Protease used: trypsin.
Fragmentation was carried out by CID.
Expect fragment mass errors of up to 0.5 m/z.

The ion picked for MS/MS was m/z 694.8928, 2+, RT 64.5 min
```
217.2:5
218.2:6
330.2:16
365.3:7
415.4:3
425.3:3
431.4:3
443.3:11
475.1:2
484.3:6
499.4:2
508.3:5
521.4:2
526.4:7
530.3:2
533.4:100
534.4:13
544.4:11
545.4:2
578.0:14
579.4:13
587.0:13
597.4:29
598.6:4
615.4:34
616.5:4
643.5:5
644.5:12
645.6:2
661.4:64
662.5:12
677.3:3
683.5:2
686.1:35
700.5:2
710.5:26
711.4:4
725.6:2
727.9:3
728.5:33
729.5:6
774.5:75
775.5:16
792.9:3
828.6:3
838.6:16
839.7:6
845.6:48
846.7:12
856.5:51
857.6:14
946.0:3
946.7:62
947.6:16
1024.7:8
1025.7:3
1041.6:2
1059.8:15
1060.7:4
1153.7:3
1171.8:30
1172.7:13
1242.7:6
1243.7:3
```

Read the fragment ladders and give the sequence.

Precursor record: m/z 694.8928 | charge 2+ | neutral mass 1387.771 Da.

Reading the y ions from the C-terminus, with water plus a proton (19.018) as the start:
y2 218.2: +199.2 = tentatively A + K/Q, order unknown
y3 365.3: +147.1 = F
y5 533.4: +168.1 = tentatively A + P, order unknown
y6 661.4: +128.0 = K/Q
y7 774.5: +113.1 = L/I
y8 845.6: +71.1 = A
y9 946.7: +101.1 = T
y10 1059.8: +113.1 = L/I
y11 1172.7: +112.9 = L/I
End of the y ladder to MH+: 216.1 = tentatively C + L/I, or D + T, or E + S, order unknown

The b-ion series, read from the N-terminus, with a start of 1.007 (one proton):
b2 217.2: +216.2 = tentatively C + L/I, or D + T, or E + S, order unknown
b3 330.2: +113.0 = L/I
b4 443.3: +113.1 = L/I
b5 544.4: +101.1 = T
b6 615.4: +71.0 = A
b7 728.5: +113.1 = L/I
b8 856.5: +128.0 = K/Q
b10 1024.7: +168.2 = tentatively A + P, order unknown
b11 1171.8: +147.1 = F
b12 1242.7: +70.9 = A
The gap from the last b ion to the whole peptide (MH+, less water) is 128.1, which corresponds to K/Q

Together the steps give {216.2}LLTAL(K/Q){168.2}FA(K/Q), with each open stretch written as its mass. L is written for L/I.

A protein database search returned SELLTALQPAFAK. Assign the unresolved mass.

- SE: calculated 216.075, observed 216.2
- PA: calculated 168.090, observed 168.2
The whole peptide comes to 1387.771 Da, against 1387.771 measured.

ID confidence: 0.99
Fragment annotation:
218.2: y2+
365.3: y3+
533.4: y5+
661.4: y6+
774.5: y7+
845.6: y8+
946.7: y9+
1059.8: y10+
530.3: y10++
1172.7: y11+
587.0: y11++
217.2: b2+
330.2: b3+
443.3: b4+
544.4: b5+
615.4: b6+
728.5: b7+
856.5: b8+
1024.7: b10+
1171.8: b11+
1242.7: b12+
644.5: y6-NH3+
1041.6: y10-H2O+
578.0: y11-H2O++
425.3: b4-H2O+
526.4: b5-H2O+
597.4: b6-H2O+
710.5: b7-H2O+
838.6: b8-H2O+
1153.7: b11-H2O+
415.4: a4+
686.1: parent-H2O++
534.4: y5+ isotope
545.4: b5+ isotope
598.6: b6-H2O+ isotope
616.5: b6+ isotope
645.6: y6-NH3+ isotope
662.5: y6+ isotope
711.4: b7-H2O+ isotope
729.5: b7+ isotope
775.5: y7+ isotope
846.7: y8+ isotope
857.6: b8+ isotope
947.6: y9+ isotope
1025.7: b10+ isotope
1060.7: y10+ isotope
1243.7: b12+ isotope